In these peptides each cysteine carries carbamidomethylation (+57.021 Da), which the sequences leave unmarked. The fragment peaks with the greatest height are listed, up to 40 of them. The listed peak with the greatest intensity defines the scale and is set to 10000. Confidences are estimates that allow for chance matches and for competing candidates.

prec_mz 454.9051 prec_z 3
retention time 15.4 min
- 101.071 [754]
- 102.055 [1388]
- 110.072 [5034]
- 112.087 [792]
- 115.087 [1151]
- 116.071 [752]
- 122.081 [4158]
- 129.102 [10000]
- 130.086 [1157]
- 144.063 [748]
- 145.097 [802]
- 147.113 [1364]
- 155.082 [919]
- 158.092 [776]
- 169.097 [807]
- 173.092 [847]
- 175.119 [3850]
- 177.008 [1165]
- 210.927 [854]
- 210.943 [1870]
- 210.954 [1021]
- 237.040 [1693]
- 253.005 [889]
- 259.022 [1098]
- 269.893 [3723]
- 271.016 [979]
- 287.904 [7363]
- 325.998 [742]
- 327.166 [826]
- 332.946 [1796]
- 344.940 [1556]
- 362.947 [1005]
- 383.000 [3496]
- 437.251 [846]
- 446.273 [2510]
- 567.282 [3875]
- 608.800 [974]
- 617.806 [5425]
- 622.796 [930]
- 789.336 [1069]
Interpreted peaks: 175.119 (y1), 446.273 (y4), 567.282 (y10^2), 617.806 (y11^2), 158.092 (y1-NH3), 608.800 (y11-H2O^2), 102.055 (immonium E), 112.087 (immonium R-NH3)
Suggested sequence: KTATERDDLGTR
Confidence in the match: highly likely, 90%
PTMs: none
Theoretical neutral mass: 1361.6899 Da
Precursor error: +2.6 ppm
Bonds covered: 4 of 11
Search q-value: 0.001
Measured neutral mass: 1361.693 Da

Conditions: Species: Macrostomum lignano. Experimental condition: strain: DV1. Cleaved with trypsin. Precursors were fragmented using HCD; instrument: Q Exactive.